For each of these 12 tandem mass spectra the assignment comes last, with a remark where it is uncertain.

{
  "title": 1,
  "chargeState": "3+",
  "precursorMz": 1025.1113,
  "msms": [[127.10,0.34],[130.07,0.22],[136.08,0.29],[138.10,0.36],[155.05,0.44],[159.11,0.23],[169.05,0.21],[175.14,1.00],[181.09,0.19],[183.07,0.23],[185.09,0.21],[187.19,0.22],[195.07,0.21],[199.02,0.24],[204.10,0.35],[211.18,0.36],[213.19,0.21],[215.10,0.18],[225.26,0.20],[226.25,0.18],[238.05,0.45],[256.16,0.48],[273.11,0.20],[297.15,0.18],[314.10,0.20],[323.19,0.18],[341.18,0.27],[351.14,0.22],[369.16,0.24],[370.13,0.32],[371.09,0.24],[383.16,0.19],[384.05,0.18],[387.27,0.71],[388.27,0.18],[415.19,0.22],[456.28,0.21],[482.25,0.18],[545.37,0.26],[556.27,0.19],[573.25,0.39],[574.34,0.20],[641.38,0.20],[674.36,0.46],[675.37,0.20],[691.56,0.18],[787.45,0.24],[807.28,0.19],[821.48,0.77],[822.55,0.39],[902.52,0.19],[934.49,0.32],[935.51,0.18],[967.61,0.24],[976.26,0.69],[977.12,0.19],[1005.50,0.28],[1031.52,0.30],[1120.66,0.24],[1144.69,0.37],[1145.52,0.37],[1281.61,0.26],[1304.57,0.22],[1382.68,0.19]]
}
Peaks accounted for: nothing assigned
Interpretation: unidentified

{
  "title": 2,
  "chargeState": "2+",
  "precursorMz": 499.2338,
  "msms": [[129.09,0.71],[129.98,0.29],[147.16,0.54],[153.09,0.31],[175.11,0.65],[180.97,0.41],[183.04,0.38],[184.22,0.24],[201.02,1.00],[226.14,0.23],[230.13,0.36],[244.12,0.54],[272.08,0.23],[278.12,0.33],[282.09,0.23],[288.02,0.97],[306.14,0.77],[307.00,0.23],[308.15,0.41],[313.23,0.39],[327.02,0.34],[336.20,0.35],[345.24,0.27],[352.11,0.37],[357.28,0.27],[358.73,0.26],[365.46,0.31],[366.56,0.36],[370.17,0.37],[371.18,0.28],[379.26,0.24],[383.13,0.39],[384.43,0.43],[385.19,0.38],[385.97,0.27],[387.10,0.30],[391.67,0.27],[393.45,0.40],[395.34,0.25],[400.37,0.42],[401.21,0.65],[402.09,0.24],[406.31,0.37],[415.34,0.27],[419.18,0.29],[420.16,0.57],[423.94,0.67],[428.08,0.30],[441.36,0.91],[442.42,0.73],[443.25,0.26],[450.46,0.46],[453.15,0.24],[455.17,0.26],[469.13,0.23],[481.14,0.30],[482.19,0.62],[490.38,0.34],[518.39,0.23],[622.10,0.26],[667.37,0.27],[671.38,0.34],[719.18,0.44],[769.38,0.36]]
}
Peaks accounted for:
147.16,y(1) +K
244.12,y(2) +P
769.38,y(6)
129.09,y(1)-18
226.14,y(2)-18
313.23,y(3)-98
671.38,y(6)-98
201.02,a(2)
450.46,precursor-98^2
490.38,precursor-18^2
Interpretation: EVTKES[+79.9663]PK
Certainty: 80%
Runners-up: EVT[+79.9663]KESPK - 15%
The doubt is over which residue is modified.
From protein: Neurofilament medium polypeptide (Nefm, P08553)
Taxon: Mus musculus

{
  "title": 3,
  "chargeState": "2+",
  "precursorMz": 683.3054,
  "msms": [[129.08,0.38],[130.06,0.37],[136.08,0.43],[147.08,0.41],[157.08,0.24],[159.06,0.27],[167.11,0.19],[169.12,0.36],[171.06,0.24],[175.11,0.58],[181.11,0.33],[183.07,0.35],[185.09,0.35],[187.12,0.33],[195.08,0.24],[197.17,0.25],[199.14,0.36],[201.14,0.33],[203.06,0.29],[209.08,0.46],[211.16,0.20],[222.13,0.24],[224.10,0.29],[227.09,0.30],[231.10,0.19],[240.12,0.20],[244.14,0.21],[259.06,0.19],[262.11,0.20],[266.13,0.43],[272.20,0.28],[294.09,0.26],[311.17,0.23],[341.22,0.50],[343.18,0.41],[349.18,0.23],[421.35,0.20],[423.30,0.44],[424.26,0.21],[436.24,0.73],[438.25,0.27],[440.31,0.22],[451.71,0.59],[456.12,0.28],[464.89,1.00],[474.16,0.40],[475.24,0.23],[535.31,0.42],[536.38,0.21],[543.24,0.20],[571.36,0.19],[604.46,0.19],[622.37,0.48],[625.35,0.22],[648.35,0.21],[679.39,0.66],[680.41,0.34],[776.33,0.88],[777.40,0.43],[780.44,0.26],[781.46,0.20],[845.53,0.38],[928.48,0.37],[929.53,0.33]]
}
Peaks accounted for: nothing assigned
Interpretation: no confident match

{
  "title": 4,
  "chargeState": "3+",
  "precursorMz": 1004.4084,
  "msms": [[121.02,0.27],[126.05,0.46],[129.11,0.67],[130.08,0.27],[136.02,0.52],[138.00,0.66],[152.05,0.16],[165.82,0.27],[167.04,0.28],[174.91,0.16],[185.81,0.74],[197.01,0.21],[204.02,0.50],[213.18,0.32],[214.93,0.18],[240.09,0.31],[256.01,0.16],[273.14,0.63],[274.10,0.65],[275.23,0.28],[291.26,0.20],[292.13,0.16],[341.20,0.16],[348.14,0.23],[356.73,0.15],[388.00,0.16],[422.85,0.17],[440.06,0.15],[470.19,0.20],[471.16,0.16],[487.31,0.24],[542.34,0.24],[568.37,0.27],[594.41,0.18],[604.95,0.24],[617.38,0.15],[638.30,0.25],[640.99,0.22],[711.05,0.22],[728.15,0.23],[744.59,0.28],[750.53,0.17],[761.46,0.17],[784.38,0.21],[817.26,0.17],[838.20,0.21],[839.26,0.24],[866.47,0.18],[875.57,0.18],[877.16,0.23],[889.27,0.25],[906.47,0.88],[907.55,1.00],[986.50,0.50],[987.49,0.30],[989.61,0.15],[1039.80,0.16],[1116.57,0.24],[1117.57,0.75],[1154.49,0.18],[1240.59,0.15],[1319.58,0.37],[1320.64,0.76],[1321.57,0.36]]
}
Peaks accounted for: nothing assigned
Interpretation: unknown

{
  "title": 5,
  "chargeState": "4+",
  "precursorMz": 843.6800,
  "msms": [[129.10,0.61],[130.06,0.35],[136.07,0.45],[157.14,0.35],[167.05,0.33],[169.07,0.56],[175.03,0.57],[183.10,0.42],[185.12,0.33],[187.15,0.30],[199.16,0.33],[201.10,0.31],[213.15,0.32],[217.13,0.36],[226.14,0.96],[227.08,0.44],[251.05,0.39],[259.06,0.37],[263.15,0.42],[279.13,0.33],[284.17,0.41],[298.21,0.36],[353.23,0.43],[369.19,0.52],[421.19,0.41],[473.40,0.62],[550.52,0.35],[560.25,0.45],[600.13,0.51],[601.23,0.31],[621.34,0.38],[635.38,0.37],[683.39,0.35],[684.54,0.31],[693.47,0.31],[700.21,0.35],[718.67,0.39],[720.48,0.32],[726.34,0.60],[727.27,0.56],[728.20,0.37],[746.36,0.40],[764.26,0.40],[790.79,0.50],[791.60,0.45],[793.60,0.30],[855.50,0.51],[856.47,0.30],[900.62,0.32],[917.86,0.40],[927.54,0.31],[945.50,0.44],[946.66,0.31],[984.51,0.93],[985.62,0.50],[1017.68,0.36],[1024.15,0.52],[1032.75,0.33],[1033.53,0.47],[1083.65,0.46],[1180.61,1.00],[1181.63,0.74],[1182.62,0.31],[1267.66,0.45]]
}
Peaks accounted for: nothing assigned
Interpretation: no reliable match

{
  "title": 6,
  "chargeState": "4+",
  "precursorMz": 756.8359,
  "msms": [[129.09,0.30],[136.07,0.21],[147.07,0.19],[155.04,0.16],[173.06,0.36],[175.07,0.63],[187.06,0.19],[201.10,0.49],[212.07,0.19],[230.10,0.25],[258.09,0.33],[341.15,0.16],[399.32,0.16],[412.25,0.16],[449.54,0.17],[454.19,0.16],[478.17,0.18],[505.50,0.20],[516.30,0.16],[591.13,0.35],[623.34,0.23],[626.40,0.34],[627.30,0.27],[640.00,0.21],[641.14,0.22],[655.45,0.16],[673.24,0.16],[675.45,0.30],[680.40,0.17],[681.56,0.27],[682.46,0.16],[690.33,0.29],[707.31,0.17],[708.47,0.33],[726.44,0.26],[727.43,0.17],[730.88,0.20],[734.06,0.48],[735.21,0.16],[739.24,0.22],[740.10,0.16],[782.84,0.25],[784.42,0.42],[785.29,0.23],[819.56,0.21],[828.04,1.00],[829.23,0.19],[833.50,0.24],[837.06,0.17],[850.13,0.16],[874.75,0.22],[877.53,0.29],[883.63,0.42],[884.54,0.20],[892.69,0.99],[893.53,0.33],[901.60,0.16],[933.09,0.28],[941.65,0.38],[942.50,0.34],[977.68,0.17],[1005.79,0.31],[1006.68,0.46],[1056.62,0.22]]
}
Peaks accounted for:
175.07,y(1) +R
726.44,y(6)
640.00,y(11)^2
675.45,y(12)^2 +A
782.84,y(14)^2 +SQ
833.50,y(15)^2 +T
941.65,y(17)^2 +ES
201.10,b(2) +AE
258.09,b(3) +G
680.40,b(15)^2
730.88,b(16)^2 +T
626.40,y(12)-98^2
734.06,y(14)-98^2
784.42,y(15)-98^2
892.69,y(17)-98^2
977.68,y(19)-98^2
1056.62,y(21)-98^2
412.25,b(5)-18
173.06,a(2)
230.10,a(3)
828.04,y(24)^3 or y(16)-98^2
136.07,Y immonium
Interpretation: AEGATLSNATGAVESTSQAGDRGS[+79.9663]VSSYDR
Certainty: 45%
Runners-up: AEGATLSNATGAVESTSQAGDRGSVS[+79.9663]SYDR - 30%; AEGATLSNATGAVESTSQAGDRGSVSS[+79.9663]YDR - 25%
The doubt is over which residue is modified.
From protein: Protein kinase C and casein kinase substrate in neurons protein 1 (Pacsin1, Q61644)
Taxon: Mus musculus

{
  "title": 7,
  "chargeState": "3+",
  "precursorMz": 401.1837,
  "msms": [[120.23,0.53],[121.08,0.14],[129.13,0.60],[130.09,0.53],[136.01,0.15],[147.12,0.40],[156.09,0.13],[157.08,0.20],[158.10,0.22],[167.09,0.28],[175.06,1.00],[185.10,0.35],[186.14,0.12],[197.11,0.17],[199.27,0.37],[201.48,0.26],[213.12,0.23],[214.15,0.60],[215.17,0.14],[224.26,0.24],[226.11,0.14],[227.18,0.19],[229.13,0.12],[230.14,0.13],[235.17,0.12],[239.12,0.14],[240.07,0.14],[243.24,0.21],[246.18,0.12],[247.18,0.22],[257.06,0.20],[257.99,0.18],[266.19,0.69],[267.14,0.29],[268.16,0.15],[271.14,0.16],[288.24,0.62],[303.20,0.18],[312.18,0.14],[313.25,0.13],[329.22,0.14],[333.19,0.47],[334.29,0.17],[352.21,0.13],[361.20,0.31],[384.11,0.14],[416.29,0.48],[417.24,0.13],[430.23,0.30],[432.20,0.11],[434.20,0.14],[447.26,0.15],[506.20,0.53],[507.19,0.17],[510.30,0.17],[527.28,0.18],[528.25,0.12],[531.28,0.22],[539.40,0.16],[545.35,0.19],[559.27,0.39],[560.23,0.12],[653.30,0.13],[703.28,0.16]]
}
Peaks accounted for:
175.06,y(1) +R
288.24,y(2) +L
416.29,y(3) +Q
545.35,y(4) +E
214.15,b(2) +RG
361.20,b(3) +F
158.10,y(1)-17
197.11,b(2)-17
430.23,b(4)-98
559.27,b(5)-98
129.13,a(1)
333.19,a(3)
120.23,F immonium
417.24,y(3) iso1
560.23,b(5)-98 iso1
Interpretation: RGFS[+79.9663]EEQLR
Certainty: 99%
Precursor error: +0.3 ppm
From protein: Transgelin-3 (Tagln3, Q9R1Q8)
Taxon: Mus musculus
Order taken from the database: R1-G2, S4-E5

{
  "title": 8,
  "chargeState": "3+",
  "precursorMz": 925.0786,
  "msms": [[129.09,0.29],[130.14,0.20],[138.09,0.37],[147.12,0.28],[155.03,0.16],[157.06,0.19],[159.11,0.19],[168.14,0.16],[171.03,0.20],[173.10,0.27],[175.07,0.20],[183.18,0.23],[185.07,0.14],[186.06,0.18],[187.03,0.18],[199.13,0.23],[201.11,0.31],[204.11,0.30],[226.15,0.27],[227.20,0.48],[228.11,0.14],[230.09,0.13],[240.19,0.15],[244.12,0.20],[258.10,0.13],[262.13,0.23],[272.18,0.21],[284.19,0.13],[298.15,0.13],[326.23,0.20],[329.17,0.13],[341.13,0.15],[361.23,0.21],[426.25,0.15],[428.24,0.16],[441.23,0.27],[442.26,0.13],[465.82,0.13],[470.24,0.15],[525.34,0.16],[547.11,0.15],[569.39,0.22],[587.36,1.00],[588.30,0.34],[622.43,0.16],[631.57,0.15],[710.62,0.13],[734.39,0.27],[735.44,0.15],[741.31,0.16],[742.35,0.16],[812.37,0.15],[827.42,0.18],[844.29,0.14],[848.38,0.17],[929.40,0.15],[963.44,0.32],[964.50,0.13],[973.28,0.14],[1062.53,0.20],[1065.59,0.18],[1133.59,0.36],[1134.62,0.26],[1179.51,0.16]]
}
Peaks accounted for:
147.12,y(1) +K
262.13,y(2) +D
361.23,y(3) +V
587.36,y(5) +PE
734.39,y(6) +F
848.38,y(7) +N
963.44,y(8) +D
1062.53,y(9) +V
1133.59,y(10) +A
201.11,b(2) +IS
272.18,b(3) +A
1065.59,b(9)
1179.51,b(10) +N
129.09,y(1)-18
741.31,b(7)-98
173.10,a(2)
244.12,y(2)-18 or a(3)
588.30,y(5) iso1
735.44,y(6) iso1
964.50,y(8) iso1
1134.62,y(10) iso1
Interpretation: ISAEDRS[+79.9663]PENTSSSVAVDNFPEVDK
Certainty: 85%
Precursor error: +0.4 ppm
From protein: Coiled-coil domain-containing protein 186 (Ccdc186, Q8C9S4)
Taxon: Mus musculus
Order taken from the database: I1-S2, E4-E9, T11-V15, P21-E22

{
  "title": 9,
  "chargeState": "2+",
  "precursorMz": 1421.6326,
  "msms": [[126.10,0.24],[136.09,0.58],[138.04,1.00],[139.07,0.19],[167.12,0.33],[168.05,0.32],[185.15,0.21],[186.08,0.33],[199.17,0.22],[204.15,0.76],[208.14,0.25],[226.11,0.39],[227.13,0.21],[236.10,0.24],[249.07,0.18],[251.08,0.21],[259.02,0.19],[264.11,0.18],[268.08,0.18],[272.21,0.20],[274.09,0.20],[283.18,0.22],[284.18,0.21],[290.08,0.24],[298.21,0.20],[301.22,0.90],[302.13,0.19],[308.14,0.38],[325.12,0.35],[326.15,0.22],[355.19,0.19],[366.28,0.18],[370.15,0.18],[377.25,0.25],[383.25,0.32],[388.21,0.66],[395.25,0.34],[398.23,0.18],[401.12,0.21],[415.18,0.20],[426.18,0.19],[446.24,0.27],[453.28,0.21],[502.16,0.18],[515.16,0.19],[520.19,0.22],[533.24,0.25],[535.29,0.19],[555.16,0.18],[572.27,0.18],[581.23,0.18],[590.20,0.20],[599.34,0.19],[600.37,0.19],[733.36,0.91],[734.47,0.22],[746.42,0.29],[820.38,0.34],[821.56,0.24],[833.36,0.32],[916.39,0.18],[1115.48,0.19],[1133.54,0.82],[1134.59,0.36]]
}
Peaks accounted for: nothing assigned
Interpretation: none found

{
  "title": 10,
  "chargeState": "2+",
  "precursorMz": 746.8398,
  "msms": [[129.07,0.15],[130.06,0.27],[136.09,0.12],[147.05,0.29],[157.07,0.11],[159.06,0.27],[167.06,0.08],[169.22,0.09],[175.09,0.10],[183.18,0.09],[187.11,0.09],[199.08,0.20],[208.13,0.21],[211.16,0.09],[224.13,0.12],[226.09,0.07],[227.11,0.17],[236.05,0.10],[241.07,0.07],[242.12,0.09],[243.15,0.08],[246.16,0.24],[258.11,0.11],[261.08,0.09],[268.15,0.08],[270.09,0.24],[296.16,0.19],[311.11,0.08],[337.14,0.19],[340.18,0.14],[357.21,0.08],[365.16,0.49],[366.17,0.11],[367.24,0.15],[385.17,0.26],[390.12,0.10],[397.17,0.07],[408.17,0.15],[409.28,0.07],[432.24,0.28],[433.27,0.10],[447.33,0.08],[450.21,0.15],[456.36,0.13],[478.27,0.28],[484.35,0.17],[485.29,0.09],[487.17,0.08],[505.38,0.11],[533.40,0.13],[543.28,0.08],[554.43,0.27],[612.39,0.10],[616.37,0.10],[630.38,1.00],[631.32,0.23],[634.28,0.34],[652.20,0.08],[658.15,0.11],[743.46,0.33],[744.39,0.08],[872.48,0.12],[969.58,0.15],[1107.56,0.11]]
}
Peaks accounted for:
147.05,y(1) +K
246.16,y(2) +V
432.24,y(3) +W
533.40,y(4) +T
630.38,y(5) +P
743.46,y(6) +L
872.48,y(7) +E
969.58,y(8) +P
270.09,b(3) +[-17.0265]-QGT
357.21,b(4) +S
129.07,y(1)-18
130.06,y(1)-17
340.18,b(4)-17
652.20,b(7)-98
242.12,a(3)
612.39,y(10)^2 or y(5)-18
159.06,W immonium
433.27,y(3) iso1
631.32,y(5) iso1
744.39,y(6) iso1
Interpretation: [-17.0265]-QGTSS[+79.9663]PELPTWVK
Certainty: 98%
Precursor error: +0.2 ppm
From protein: Paralemmin-3 (Palm3, A2TJV2)
Taxon: Mus musculus
Order taken from the database: Q1-T3

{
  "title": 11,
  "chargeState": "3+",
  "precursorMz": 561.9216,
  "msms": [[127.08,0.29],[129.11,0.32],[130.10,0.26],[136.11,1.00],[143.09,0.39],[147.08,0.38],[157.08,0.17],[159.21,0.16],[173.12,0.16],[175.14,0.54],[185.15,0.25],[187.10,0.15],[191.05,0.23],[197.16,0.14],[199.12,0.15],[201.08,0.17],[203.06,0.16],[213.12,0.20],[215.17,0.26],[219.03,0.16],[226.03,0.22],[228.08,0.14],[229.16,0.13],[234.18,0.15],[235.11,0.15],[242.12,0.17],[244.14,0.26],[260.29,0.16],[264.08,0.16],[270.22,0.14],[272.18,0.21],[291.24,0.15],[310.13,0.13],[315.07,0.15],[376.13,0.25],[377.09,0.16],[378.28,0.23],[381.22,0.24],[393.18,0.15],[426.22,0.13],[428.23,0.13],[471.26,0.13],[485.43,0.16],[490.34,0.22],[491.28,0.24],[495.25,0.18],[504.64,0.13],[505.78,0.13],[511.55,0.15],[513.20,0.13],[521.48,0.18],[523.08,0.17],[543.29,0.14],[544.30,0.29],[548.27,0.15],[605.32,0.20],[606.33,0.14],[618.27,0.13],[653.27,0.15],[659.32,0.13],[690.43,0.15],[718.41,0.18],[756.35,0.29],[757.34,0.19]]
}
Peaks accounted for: nothing assigned
Interpretation: no confident match

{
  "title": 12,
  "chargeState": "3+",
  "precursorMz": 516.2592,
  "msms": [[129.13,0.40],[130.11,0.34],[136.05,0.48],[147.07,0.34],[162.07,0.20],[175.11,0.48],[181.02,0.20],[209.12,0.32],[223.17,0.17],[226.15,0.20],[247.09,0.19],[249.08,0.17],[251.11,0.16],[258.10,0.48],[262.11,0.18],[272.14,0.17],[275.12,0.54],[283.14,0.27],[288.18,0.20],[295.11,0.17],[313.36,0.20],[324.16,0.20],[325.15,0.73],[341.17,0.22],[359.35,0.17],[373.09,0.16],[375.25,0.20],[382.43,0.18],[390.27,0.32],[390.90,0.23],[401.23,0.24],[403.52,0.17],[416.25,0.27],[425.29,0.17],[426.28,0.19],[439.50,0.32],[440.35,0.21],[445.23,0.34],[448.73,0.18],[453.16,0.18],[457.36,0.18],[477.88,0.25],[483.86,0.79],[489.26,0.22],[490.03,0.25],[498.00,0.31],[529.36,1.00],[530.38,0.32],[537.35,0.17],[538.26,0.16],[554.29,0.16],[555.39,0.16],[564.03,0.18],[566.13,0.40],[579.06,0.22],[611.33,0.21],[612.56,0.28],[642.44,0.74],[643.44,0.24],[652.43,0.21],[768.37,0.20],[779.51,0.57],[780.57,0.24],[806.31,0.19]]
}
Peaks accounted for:
175.11,y(1) +R
288.18,y(2) +I
416.25,y(3) +Q
529.36,y(4) +L
642.44,y(5) +I
779.51,y(6) +H
390.27,y(6)^2
275.12,b(2) +HH
768.37,b(6)
453.16,b(7)^2 +H
566.13,b(9)^2 +IL
537.35,y(9)-98^2
445.23,b(4)-98
223.17,b(4)-98^2
247.09,a(2)
483.86,precursor-98^3
530.38,y(4) iso1
643.44,y(5) iso1
780.57,y(6) iso1
Interpretation: HHTS[+79.9663]PQHILQIR
Certainty: 85%
Runners-up: HHT[+79.9663]SPQHILQIR - 10%
The doubt is over which residue is modified.
Precursor error: -0.5 ppm
From protein: Serine/threonine-protein kinase SIK3 (Sik3, Q6P4S6)
Taxon: Mus musculus
Order taken from the database: T3-Q6

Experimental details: Organism: Mus musculus. Run on Orbitrap Fusion Lumos. Fragment m/z values are accurate only to about 0.5.